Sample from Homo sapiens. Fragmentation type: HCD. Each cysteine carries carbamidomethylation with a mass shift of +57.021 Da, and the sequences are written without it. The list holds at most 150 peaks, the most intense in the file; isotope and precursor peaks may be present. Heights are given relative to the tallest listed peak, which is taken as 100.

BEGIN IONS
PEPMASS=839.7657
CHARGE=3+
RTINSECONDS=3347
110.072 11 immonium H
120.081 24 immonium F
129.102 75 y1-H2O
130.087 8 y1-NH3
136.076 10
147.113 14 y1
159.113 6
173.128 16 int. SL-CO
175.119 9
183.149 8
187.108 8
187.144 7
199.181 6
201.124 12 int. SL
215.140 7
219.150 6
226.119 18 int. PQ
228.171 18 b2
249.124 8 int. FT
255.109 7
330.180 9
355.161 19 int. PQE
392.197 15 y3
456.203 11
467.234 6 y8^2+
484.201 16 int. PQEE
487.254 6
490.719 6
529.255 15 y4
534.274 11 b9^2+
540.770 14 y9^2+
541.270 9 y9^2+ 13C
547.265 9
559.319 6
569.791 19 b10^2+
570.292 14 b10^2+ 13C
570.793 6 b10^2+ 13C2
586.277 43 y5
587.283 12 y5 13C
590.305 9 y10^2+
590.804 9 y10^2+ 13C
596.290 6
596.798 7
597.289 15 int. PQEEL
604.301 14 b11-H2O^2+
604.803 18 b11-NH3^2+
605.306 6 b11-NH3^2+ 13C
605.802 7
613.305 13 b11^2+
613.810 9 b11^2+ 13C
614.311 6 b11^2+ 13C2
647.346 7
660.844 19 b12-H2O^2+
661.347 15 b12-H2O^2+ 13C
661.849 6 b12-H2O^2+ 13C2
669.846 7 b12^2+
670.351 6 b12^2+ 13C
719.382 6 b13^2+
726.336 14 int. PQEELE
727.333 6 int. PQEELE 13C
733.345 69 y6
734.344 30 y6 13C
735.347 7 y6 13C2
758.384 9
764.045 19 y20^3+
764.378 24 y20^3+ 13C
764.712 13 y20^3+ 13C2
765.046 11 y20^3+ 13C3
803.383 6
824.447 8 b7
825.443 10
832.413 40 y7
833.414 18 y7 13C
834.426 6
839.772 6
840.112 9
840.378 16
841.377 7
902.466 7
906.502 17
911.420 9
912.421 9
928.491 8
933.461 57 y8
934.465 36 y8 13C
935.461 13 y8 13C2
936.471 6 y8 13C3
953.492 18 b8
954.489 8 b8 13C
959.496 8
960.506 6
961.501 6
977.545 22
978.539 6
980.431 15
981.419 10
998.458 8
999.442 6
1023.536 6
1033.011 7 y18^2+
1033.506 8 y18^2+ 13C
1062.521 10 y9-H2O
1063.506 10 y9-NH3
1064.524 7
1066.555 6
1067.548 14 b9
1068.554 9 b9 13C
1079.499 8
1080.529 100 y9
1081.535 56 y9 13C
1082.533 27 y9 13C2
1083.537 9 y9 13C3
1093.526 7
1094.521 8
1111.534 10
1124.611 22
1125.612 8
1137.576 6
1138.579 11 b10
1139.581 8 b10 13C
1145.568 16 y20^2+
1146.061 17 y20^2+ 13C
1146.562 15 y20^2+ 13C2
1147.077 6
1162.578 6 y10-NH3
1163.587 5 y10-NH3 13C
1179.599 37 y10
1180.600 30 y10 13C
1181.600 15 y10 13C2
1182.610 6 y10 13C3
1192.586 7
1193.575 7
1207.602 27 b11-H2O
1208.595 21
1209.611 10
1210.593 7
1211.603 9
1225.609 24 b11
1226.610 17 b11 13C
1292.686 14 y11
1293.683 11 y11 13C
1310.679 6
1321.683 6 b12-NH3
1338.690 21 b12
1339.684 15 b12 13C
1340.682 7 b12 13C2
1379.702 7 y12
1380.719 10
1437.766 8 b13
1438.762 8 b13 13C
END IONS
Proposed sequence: KVPQEELENASLVFTVFGHNMK
Est. probability: 0.99
Chemical formula: C113H177N29O34S
Calculated monoisotopic mass: 2516.2733 Da
Share of listed intensity explained: 75%
Backbone bonds with an ion: 16 of 21
Protein: Synaptotagmin-17 (SYT17, Q9BSW7)
Organism: Homo sapiens
Precursor neutral mass: 2516.275 Da
Stretches of unproven order: K1-V2, P3-Q4, E5-L7, N20-M21